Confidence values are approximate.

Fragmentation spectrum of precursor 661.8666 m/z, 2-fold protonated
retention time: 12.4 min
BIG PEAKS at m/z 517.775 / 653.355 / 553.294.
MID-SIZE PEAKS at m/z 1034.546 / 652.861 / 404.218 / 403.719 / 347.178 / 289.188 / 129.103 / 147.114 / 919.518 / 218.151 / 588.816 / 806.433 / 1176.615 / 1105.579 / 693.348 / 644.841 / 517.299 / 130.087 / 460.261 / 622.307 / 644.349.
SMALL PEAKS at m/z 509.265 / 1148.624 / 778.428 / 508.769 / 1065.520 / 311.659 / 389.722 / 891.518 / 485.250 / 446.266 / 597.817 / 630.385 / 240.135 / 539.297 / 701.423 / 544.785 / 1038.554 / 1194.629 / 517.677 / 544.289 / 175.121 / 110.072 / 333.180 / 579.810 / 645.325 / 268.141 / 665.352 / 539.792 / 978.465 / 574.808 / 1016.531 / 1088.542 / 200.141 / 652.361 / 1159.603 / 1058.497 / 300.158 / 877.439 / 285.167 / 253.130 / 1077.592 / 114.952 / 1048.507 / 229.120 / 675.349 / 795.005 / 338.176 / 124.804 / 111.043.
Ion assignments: 147.114 = y1, 218.151 = y2, 289.188 = y3, 404.218 = y4, 517.299 = y5, 630.385 = y6, 701.423 = y7, 1038.554 = y10, 285.167 = b2, 485.250 = b4, 622.307 = b5, 693.348 = b6, 347.178 = b6²⁺, 806.433 = b7, 403.719 = b7²⁺, 919.518 = b8, 460.261 = b8²⁺, 1034.546 = b9, 517.775 = b9²⁺, 1105.579 = b10, 553.294 = b10²⁺, 1176.615 = b11, 588.816 = b11²⁺, 129.103 = y1-H2O, 130.087 = y1-NH3, 200.141 = y2-H2O, 268.141 = b2-NH3, 338.176 = b6-H2O²⁺, 1016.531 = b9-H2O, 508.769 = b9-H2O²⁺, 509.265 = b9-NH3²⁺, 1088.542 = b10-NH3, 544.289 = b10-H2O²⁺, 544.785 = b10-NH3²⁺, 1159.603 = b11-NH3, 579.810 = b11-H2O²⁺, 665.352 = a6, 891.518 = a8, 1077.592 = a10, 1148.624 = a11, 652.861 = precursor-H2O²⁺, 653.355 = precursor-NH3²⁺, 229.120 = internal ID, 300.158 = internal IDA, 110.072 = Imm-H
Rank 1: QRAEHALIDAAK (98%)
Molecular formula: C56H95N19O18 | Calculated monoisotopic mass: 1321.7102 Da | Explained intensity: 85% | Bond coverage: 9 of 11 | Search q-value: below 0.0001 | Protein: Histidine phosphatase family protein (C3Y92_04535, A0A4P6HHQ6) | Measured neutral mass: 1321.719 Da | Order not fixed by the main ion series: Q1-R2, A3-E4

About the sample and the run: Experimental condition: material: cells; genotype: wild type; treatment: electron donor: methanol; dose: 20 mM; medium: sulfate basal medium with cobalt and vitamin B12; time: mid-exponential phase. Proteins were cut into peptides with trypsin. Acquisition: HCD on Orbitrap Exploris 480.